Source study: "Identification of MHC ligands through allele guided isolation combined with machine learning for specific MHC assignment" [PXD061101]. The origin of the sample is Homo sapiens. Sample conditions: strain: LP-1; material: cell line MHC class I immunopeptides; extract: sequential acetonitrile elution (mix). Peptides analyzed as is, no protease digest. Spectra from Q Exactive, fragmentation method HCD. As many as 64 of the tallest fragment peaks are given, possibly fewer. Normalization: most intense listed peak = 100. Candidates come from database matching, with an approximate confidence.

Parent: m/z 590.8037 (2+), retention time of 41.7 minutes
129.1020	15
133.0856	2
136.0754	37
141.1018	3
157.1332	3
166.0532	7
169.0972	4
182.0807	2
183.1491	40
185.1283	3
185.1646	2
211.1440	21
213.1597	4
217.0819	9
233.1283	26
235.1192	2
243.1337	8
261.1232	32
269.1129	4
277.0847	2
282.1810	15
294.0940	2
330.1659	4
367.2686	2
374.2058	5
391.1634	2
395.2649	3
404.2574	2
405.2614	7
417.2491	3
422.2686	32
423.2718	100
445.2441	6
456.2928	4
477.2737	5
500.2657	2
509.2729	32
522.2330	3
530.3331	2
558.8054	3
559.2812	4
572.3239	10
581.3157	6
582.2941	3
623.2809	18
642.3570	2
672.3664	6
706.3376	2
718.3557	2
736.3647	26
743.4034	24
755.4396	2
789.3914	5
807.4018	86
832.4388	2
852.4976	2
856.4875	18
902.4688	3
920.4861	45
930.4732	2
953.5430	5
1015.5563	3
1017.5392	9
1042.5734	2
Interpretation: YPIALTRAEM(+15.99)
Probability: 99%
Modifications: oxidation on M10; Error: -2.5 ppm; Bond coverage: 7 of 9; Protein's organism: Homo sapiens; Neutral mass: 1179.593 Da; Stretches of unproven order: R7-E9
Ions assigned: 136.0754 = imm(Y), 157.1332 = IA-CO internal, 166.0532 = y1, 183.1491 = PI-CO internal, 185.1283 = IA internal, 211.1440 = PI internal, 233.1283 = a2, 261.1232 = b2, 277.0847 = y2-H2O, 282.1810 = PIA internal, 374.2058 = b3, 395.2649 = PIAL internal, 417.2491 = a4, 445.2441 = b4, 477.2737 = y9-CH4SO++, 500.2657 = y9-H2O++, 509.2729 = y9++, 522.2330 = y4, 558.8054 = prec-CH4SO++, 559.2812 = y5-CH4SO, 582.2941 = prec-NH3++, 623.2809 = y5, 672.3664 = y6-CH4SO, 718.3557 = y6-H2O, 736.3647 = y6, 743.4034 = y7-CH4SO, 789.3914 = y7-H2O, 807.4018 = y7, 856.4875 = y8-CH4SO, 902.4688 = y8-H2O, 920.4861 = y8, 953.5430 = y9-CH4SO, 1015.5563 = b9, 1017.5392 = y9